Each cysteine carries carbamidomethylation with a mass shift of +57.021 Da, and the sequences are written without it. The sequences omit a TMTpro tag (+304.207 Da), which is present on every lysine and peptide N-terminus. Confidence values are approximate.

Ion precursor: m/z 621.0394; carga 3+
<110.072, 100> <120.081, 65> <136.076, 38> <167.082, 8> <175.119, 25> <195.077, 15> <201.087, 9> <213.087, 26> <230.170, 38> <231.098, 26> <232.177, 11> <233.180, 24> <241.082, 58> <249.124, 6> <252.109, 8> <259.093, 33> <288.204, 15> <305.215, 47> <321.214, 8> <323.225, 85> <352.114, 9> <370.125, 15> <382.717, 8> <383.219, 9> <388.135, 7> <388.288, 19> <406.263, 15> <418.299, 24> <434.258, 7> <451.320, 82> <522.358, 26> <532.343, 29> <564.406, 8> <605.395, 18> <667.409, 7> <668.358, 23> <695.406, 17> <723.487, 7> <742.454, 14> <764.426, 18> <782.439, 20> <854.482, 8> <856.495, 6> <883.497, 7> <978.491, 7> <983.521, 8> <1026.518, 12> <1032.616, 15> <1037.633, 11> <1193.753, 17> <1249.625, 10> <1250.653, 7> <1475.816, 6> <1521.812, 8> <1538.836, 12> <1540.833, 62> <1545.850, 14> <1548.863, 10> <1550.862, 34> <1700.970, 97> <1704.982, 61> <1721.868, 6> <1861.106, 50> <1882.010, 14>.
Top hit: TFDFYKK
P(correct): 95%
Next best: nothing close
Precursor mass error: -0.2 ppm | Intensity explained: 23% | Cleavages seen: 4 of 6 | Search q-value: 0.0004 | From protein: Large ribosomal subunit protein mL38 (MRPL38, A0A9F2R6D7) | Position in protein: 300-306 | Protein's organism: Python bivittatus | Measured neutral mass: 1860.096 Da | Order taken from the database: F2-D3, F4-Y5
Ion assignments:
<110.072, 100>[unknown] <120.081, 65>[Imm-F] <136.076, 38>[Imm-Y] <167.082, 8>[unknown] <175.119, 25>[unknown] <195.077, 15>[unknown] <201.087, 9>[unknown] <213.087, 26>[unknown] <230.170, 38>[unknown] <231.098, 26>[unknown] <232.177, 11>[unknown] <233.180, 24>[unknown] <241.082, 58>[unknown] <249.124, 6>[unknown] <252.109, 8>[unknown] <259.093, 33>[unknown] <288.204, 15>[unknown] <305.215, 47>[tag ion] <321.214, 8>[unknown] <323.225, 85>[unknown] <352.114, 9>[unknown] <370.125, 15>[unknown] <382.717, 8>[unknown] <383.219, 9>[unknown] <388.135, 7>[unknown] <388.288, 19>[unknown] <406.263, 15>[b1] <418.299, 24>[unknown] <434.258, 7>[unknown] <451.320, 82>[y1] <522.358, 26>[unknown] <532.343, 29>[unknown] <564.406, 8>[unknown] <605.395, 18>[unknown] <667.409, 7>[unknown] <668.358, 23>[b3] <695.406, 17>[unknown] <723.487, 7>[unknown] <742.454, 14>[unknown] <764.426, 18>[unknown] <782.439, 20>[unknown] <854.482, 8>[unknown] <856.495, 6>[unknown] <883.497, 7>[unknown] <978.491, 7>[b5] <983.521, 8>[unknown] <1026.518, 12>[unknown] <1032.616, 15>[unknown] <1037.633, 11>[unknown] <1193.753, 17>[y4] <1249.625, 10>[unknown] <1250.653, 7>[unknown] <1475.816, 6>[unknown] <1521.812, 8>[unknown] <1538.836, 12>[unknown] <1540.833, 62>[unknown] <1545.850, 14>[unknown] <1548.863, 10>[unknown] <1550.862, 34>[unknown] <1700.970, 97>[unknown] <1704.982, 61>[unknown] <1721.868, 6>[unknown] <1861.106, 50>[prec] <1882.010, 14>[unknown].

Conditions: Sample from Python bivittatus. Sample details: material: heart ventricle tissue; mixed: pooled feeding timepoints (TMT multiplex). Cleavage enzyme: trypsin. These spectra were measured on Q Exactive HF-X. Processing: isotope clusters collapsed and converted to charge 1; other peaks left as measured.